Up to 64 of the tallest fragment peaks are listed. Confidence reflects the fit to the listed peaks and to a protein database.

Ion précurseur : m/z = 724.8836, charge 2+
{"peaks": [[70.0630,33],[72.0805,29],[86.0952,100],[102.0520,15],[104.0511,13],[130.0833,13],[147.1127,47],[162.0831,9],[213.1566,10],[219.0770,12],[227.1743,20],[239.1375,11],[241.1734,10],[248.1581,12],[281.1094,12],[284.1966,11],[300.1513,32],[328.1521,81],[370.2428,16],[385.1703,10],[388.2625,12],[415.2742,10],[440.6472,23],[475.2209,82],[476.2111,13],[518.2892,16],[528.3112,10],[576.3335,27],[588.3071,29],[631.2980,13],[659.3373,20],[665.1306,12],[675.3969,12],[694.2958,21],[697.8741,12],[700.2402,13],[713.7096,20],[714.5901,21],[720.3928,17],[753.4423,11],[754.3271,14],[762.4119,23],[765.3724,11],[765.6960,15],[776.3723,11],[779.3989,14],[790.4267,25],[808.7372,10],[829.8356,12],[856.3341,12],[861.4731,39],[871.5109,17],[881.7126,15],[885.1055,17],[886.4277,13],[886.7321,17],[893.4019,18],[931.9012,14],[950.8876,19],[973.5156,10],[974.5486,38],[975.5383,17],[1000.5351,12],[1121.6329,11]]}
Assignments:
y1 +K	147.11
y3 +QL	388.26
y5 +ST	576.33
y6 +V	675.40
y7 +D	790.43
y8 +A	861.47
y9 +L	974.55
y10 +F	1121.63
b3 +(+27.99)-GEL	328.15
b4 +F	475.22
b5 +L	588.31
b6 +A	659.34
y3-H2O	370.24
a3	300.15
imm. V	72.08
imm. L/I	86.10
Ranking:
1) (+27.99)-GELFLADVSTQLK (confidence 90%)
Modified residues: formylation on the N-terminus
Chemical formula: C65H105N15O22
Precursor mass error: -2.2 ppm
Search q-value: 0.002
Protein: Mitochondrial outer membrane protein porin of 36 kDa (L484_021090, W9R9M3)
Residues: 49-61
Precursor neutral mass: 1447.753 Da
Order not fixed by the main ion series: G1-L3, S9-T10, Q11-L12

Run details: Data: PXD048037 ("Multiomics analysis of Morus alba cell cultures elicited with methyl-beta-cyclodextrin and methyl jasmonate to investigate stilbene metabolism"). Sample organism: Morus alba. Recorded for this sample: material: suspension culture cells; extract: total protein, phenol extraction, tryptic digest. Enzymatic digestion was performed using trypsin. MS instrument: 6550 iFunnel Q-TOF LC/MS | fragmentation: CID.